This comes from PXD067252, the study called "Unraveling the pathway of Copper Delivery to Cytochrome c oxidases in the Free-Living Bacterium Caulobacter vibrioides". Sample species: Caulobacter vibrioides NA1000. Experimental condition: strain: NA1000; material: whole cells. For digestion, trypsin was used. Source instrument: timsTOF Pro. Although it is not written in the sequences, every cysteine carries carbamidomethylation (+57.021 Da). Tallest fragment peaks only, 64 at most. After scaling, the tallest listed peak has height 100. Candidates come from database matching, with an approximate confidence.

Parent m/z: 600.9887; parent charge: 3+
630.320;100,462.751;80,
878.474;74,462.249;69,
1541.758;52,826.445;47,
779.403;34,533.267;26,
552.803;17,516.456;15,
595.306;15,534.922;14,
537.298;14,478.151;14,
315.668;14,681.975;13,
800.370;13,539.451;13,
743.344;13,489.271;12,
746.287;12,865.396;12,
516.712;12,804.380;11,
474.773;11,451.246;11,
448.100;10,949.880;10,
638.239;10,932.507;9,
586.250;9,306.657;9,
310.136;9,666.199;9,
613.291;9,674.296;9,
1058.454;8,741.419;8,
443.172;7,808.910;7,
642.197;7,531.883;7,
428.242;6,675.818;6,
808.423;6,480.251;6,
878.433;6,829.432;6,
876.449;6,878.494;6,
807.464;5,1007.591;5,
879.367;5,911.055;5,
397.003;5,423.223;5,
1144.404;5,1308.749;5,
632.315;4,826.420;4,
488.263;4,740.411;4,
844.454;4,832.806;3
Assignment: ALTHGLADVPPVPETQR
How sure: 0.90
Formula: C79H129N23O25; Precursor mass error: -4.8 ppm; Share of listed intensity explained: 52%; Bond coverage: 7 of 16; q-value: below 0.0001; Stretches of unproven order: A1-L2, T3-G5, L6-D8, P11-V12, E14-R17
Peak assignments:
- y5-H2O 2+, 306.66
- y5 2+, 315.67
- int PVPE, 423.22
- y8 2+, 462.25
- y8 2+ 13C, 462.75
- b5, 480.25
- b10 2+, 488.26
- y4, 533.27
- parent-NH3 3+, 595.31
- y5-NH3, 613.29
- y5, 630.32
- b8, 779.40
- y7-H2O, 808.42
- y15 2+, 808.91
- y7, 826.45
- b9, 878.47